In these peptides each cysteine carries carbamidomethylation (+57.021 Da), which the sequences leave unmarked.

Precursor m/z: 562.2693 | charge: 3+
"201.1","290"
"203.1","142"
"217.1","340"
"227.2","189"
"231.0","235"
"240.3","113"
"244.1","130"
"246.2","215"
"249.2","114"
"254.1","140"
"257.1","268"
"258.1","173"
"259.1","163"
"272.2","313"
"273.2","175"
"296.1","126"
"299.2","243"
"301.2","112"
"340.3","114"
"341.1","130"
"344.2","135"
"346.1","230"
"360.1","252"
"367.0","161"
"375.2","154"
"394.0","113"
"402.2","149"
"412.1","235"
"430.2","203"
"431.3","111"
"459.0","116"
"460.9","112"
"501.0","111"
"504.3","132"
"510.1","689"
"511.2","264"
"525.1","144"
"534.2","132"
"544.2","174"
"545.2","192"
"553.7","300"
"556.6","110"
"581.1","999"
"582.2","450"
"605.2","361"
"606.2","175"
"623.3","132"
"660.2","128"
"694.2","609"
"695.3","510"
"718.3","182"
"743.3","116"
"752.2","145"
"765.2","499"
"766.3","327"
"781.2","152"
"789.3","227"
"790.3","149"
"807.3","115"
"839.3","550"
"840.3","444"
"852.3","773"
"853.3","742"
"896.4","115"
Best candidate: SEEFSSTQAITEEVK
Match confidence: confident
Molecular formula: C71H113N17O30 | Mass error: +1.3 ppm | Matched intensity: 19% | Bonds covered: 10 of 14 | Protein's organism: Bacillus subtilis | Neutral mass: 1683.786 Da | Order not fixed by the main ion series: S1-E2, F4-S5, T7-Q8, V14-K15
Fragment assignments:
m/z 217.1: b2
m/z 246.2: y2
m/z 346.1: b3
m/z 375.2: y3
m/z 504.3: y4
m/z 510.1: y9++
m/z 553.7: y10++
m/z 556.6: p-H2O+++
m/z 605.2: y5
m/z 606.2: y5 iso1
m/z 718.3: y6
m/z 896.4: b8

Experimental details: Sample organism: Bacillus subtilis subsp. subtilis NCIB 3610 = ATCC 6051 = DSM 10. Experimental condition: strain: NCIB 3610; material: pellicle biofilm cells; time: 28 h. Protease for the digest: trypsin. Fragmentation type: HCD. MS2 resolution: low (0.5 m/z tolerance).